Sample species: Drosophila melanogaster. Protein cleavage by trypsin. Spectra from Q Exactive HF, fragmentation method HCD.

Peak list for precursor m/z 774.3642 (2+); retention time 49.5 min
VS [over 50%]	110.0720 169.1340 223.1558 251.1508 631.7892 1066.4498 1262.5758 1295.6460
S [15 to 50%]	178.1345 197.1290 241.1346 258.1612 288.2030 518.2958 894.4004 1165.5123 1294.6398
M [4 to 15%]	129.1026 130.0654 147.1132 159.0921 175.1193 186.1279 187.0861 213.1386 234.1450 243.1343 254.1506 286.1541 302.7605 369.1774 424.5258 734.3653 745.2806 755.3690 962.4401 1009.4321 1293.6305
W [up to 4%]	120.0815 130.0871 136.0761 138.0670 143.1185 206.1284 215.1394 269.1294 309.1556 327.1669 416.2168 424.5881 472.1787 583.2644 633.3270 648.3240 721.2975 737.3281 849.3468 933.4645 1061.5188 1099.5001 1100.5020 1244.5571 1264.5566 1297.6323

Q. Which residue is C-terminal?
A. The residue is arginine (R).

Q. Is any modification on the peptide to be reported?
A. Yes. The peptide carries the following: carbamidomethylation on C7.

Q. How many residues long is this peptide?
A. Residues: 13.

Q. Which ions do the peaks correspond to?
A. 1066.4498 y9, 631.7892 y11++, 1262.5758 y11, 258.1612 a2, 894.4004 y7, 1165.5123 y10, 288.2030 y2, 518.2958 y4, 369.1774 internal-PVGD, 175.1193 y1, 1009.4321 y8, 734.3653 y6, 286.1541 b2, 254.1506 internal-PVG, 159.0921 imm(W), 583.2644 y10++, 633.3270 y5, 1244.5571 y11-H2O

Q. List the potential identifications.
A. WVPVGDC(cam)TDTEIR (confidence 99%)

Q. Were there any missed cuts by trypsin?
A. No.

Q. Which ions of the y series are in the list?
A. y1, y2, y4, y5, y6, y7, y8, y9, y10 and y11.

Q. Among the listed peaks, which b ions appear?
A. b2.

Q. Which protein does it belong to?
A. Bent, isoform F (bt, D1YSG0), residues 5417 to 5429.